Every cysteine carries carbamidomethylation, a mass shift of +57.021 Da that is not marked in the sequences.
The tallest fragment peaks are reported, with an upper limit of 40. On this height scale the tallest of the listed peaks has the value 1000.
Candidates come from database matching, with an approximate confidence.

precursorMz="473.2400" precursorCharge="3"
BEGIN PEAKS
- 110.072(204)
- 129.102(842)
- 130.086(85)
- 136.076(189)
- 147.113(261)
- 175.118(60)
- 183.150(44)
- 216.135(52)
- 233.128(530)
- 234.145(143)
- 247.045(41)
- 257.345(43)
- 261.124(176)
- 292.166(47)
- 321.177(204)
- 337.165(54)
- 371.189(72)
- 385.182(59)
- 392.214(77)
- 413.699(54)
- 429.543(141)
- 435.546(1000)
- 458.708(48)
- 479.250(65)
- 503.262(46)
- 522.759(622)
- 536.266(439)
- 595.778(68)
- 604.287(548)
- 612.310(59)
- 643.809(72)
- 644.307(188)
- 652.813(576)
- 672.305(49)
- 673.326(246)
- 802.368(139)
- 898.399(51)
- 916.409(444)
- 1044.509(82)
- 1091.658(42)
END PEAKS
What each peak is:
110.072	imm H
129.102	y1-H2O
130.086	y1-NH3
136.076	imm Y
147.113	y1
183.150	a2
216.135	y2-H2O
233.128	int(PY-CO)
234.145	y2
261.124	int(PY)
292.166	int(YK)
321.177	y3
337.165	y7²⁺
392.214	y4
435.546	y12³⁺
458.708	y9²⁺
479.250	y5
503.262	int(PYKN)
522.759	y10²⁺
536.266	y6
595.778	y11-NH3²⁺
604.287	y11²⁺
643.809	y12-H2O²⁺
644.307	y12-NH3²⁺
652.813	y12²⁺
673.326	y7
802.368	y8
898.399	y9-H2O
916.409	y9
1044.509	y10
First choice: IPYKNEHGSASSK
Probability correct: 99%
Chemical formula: C61H96N18O21
Calculated monoisotopic mass: 1416.6997 Da
Bond coverage: 12 of 12
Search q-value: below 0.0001
Protein match: Failed axon connections homolog (MEDL_21447, A0A8S3RQK6)
Position in protein: 74-86
Taxon: Mytilus edulis
Stretches of unproven order: none

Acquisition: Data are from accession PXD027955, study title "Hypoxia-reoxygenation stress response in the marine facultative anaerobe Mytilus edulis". The analysed material came from Mytilus edulis. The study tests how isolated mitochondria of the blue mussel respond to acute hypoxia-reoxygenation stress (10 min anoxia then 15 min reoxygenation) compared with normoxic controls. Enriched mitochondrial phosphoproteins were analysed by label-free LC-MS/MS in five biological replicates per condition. Conditions of this sample: material: digestive gland mitochondria; extract: phosphoprotein enrichment; treatment: hypoxia-reoxygenation (10 min anoxia, 15 min reoxygenation). The digestion used trypsin. The experiment used Q Exactive as its mass spectrometer.